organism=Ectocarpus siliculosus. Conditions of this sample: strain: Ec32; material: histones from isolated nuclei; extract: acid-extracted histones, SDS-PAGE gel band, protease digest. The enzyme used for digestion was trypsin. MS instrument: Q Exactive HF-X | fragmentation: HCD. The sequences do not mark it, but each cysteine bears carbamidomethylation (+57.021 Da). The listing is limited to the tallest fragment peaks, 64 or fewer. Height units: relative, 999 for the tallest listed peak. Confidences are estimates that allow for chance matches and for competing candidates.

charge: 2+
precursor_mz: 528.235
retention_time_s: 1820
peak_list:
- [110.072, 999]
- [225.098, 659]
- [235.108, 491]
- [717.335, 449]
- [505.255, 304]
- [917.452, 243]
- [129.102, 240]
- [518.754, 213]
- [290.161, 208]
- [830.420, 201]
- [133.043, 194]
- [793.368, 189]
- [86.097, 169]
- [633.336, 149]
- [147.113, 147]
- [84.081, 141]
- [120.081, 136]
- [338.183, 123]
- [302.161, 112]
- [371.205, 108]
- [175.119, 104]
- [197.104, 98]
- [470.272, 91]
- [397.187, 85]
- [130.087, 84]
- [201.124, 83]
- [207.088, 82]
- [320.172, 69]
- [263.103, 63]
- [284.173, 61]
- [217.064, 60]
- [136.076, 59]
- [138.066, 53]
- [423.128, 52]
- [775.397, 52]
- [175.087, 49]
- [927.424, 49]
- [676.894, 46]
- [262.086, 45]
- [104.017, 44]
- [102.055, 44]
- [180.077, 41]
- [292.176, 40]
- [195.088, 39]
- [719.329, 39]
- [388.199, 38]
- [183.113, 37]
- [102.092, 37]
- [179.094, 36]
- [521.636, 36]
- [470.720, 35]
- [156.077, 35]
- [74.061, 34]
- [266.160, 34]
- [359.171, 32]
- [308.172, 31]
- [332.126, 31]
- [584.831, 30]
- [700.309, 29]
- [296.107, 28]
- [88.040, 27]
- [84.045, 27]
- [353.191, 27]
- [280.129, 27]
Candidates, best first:
#1 DFCYVSHK (0.99)
Bond coverage: 7 of 7 | From protein: START domain-containing protein (Esi_0006_0149, D8LQJ8) | Protein's organism: Ectocarpus siliculosus | Stretches of unproven order: none
Identified fragments: 84.081 = immonium K-17, 88.040 = a1, 110.072 = immonium H, 120.081 = immonium F, 129.102 = y1-18, 130.087 = y1-17, 133.043 = immonium C(cam), 136.076 = immonium Y, 147.113 = y1, 235.108 = a2, 263.103 = b2, 266.160 = y2-18, 284.173 = y2, 353.191 = y3-18, 371.205 = y3, 397.187 = y6(2+), 470.272 = y4, 470.720 = y7(2+), 633.336 = y5, 793.368 = y6
Further peaks fit a co-eluting peptide: HSLPDGLCR/2 at m/z 527.76, with 175.119 = y1, 225.098 = b2, 338.183 = b3, 505.255 = y4, 717.335 = y6, 830.420 = y7, 917.452 = y8